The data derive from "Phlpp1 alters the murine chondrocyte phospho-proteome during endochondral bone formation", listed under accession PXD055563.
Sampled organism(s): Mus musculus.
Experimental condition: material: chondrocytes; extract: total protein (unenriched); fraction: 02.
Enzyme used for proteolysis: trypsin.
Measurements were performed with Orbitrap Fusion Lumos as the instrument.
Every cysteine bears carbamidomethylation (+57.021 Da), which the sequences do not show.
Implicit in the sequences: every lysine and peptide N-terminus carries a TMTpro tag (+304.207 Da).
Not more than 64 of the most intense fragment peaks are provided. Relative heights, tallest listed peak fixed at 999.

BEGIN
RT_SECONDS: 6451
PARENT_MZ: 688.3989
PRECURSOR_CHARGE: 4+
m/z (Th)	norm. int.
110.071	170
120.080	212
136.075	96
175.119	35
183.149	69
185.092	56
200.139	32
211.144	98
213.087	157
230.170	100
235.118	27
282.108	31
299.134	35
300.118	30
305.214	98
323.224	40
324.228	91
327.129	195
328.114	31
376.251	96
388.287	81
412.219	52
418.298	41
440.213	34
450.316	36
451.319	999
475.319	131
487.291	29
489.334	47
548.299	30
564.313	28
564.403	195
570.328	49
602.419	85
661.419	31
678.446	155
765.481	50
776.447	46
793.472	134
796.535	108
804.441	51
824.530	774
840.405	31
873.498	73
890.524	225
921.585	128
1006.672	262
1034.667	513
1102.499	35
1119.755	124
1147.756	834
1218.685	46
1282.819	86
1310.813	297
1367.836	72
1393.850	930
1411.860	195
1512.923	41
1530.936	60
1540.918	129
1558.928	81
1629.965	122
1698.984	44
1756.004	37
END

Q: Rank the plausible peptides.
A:
1. AVVLHPLLYTFASGSPDNIK, almost certain

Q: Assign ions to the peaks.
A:
H immonium 110.07
F immonium 120.08
Y immonium 136.08
internal PL-CO 183.15
internal SP 185.09
internal PL 211.14
internal PD 213.09
internal HP 235.12
internal SPD-H2O 282.11
internal SPD 300.12
cleaved tag 305.21
internal PLL 324.23
internal PDN 327.13
b1 376.25
internal PDNI 440.21
y1 451.32
b2 475.32
internal PLLY 487.29
y2 564.40
y3-NH3 661.42
y3 678.45
y4-NH3 776.45
y4 793.47
a5 796.54
b5 824.53
y5-NH3 873.50
y5 890.52
b6 921.59
a7 1006.67
b7 1034.67
a8 1119.76
b8 1147.76
a9 1282.82
b9 1310.81
b10-H2O 1393.85
b10 1411.86
a11 1530.94
b11-H2O 1540.92
b11 1558.93
b12 1629.97
b13-H2O 1698.98
b14-H2O 1756.00

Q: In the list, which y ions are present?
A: y1, y2, y3, y4 and y5.

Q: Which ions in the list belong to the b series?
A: b1, b2, b5, b6, b7, b8, b9, b10, b11 and b12.

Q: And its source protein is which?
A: Pleiotropic regulator 1 (Plrg1, Q922V4), residues 376 to 395.